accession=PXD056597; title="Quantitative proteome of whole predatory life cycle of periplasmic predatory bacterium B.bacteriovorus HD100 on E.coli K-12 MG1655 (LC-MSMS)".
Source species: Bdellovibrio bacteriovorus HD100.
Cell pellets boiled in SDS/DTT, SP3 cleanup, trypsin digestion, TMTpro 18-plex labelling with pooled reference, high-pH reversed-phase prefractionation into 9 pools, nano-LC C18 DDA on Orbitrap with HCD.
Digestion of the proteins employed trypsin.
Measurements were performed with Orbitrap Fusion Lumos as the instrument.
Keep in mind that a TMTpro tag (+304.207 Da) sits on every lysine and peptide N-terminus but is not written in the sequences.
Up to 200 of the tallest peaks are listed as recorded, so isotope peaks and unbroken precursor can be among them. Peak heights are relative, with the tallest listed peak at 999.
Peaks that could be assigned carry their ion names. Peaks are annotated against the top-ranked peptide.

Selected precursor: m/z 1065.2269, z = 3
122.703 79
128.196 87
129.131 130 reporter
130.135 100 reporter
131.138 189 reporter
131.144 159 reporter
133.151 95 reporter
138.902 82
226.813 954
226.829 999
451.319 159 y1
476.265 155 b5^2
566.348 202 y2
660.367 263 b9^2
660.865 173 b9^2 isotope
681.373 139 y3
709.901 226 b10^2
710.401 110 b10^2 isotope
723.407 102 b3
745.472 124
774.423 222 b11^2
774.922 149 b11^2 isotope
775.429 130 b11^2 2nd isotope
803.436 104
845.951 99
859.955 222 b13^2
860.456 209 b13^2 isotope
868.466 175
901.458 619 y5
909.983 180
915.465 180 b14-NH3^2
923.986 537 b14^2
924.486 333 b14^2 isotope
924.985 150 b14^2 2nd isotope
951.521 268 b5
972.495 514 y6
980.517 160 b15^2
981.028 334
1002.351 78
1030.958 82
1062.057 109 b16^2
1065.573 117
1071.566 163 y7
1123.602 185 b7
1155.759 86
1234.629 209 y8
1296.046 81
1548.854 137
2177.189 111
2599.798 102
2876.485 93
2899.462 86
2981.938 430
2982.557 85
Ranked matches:
* FRDIDATPVVEGNQLYVAGYDDK | 0.99
Modifications: only the fixed ones
Molecular formula: C131[13C]14H223N31[15N]4O45
Error: +0.0 ppm
Matched intensity: 58%
Cleavages seen: 15 of 22
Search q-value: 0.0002
Protein match: Putative lipoprotein (Bd2031, Q6MLH9)
Protein positions: 226-248
Protein's organism: Bdellovibrio bacteriovorus
Observed mass: 3192.659 Da
Residues the ladder does not order: F1-D3, I4-D5, A6-T7, P8-V9, G12-N13, G19-Y20